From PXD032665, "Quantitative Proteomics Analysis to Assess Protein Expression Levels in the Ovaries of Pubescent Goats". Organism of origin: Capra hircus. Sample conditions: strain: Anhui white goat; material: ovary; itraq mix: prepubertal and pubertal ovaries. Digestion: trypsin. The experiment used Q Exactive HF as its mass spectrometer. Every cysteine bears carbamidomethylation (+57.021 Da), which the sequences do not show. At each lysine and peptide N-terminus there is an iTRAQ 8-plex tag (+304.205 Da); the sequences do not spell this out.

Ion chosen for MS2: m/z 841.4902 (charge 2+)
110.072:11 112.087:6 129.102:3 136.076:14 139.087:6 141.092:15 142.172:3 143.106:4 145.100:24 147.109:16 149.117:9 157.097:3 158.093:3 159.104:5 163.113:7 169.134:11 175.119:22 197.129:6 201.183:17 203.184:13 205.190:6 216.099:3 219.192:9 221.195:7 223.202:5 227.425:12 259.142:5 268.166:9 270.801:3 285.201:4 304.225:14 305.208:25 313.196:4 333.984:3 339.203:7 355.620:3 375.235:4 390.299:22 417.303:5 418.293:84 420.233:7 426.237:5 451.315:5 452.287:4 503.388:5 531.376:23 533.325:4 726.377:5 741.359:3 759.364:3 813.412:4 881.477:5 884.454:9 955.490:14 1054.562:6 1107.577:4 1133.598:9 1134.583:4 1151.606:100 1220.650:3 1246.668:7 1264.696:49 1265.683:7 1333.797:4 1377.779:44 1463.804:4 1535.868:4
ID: ILPVAASYSTVTR
Reliability: firm, 99%
Modified residues: only the fixed ones; Theoretical neutral mass: 1680.9717 Da; Bond coverage: 9 of 12
Explained peaks:
| m/z | ion |
|---|---|
| 112.087 | imm(R-NH3) |
| 136.076 | imm(Y) |
| 158.093 | y1-NH3 |
| 169.134 | int PV-CO |
| 175.119 | y1 |
| 197.129 | int PV |
| 259.142 | y2-NH3 |
| 268.166 | int PVA |
| 339.203 | int PVAA |
| 375.235 | y3 |
| 390.299 | a1 |
| 418.293 | b1 |
| 426.237 | int PVAAS |
| 503.388 | a2 |
| 531.376 | b2 |
| 726.377 | y6 |
| 813.412 | y7 |
| 884.454 | y8 |
| 955.490 | y9 |
| 1054.562 | y10 |
| 1133.598 | y11-H2O |
| 1134.583 | y11-NH3 |
| 1151.606 | y11 |
| 1246.668 | y12-H2O |
| 1264.696 | y12 |